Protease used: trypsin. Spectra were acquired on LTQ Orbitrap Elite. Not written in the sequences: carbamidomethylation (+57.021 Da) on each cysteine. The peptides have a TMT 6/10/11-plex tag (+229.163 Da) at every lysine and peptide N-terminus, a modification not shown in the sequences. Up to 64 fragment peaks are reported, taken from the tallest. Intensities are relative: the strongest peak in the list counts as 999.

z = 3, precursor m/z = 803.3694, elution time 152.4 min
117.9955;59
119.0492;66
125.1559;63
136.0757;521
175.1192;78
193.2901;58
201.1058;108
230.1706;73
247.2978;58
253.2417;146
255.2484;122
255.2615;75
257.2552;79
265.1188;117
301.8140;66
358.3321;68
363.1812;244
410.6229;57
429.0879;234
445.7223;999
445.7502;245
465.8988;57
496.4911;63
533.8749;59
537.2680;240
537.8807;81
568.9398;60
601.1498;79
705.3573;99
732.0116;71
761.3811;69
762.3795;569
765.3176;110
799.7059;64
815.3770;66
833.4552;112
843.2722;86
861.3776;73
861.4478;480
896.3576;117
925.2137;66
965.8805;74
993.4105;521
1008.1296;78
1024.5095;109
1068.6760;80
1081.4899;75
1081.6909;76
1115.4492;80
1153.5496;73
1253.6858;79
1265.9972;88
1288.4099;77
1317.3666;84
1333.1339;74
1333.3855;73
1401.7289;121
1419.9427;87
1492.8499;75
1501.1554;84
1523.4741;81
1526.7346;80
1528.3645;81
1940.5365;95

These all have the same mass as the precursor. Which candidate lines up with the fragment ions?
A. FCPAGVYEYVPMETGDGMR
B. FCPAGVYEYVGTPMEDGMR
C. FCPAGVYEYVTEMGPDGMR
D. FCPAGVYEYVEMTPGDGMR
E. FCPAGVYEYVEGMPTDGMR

Choose A, FCPAGVYEYVPMETGDGMR. For the b and y ions, the match counts are 11 for A, 9 for B, 9 for C, 9 for D and 9 for E.

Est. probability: 0.99
Ions assigned: 136.0757 = immonium Y; 175.1192 = y1+; 230.1706 = cleaved tag; 363.1812 = y3+; 537.2680 = b2+; 705.3573 = b4+; 762.3795 = b5+; 765.3176 = y7+; 833.4552 = a6+; 861.4478 = b6+; 896.3576 = y8+; 993.4105 = y9+; 1024.5095 = b7+; 1153.5496 = b8+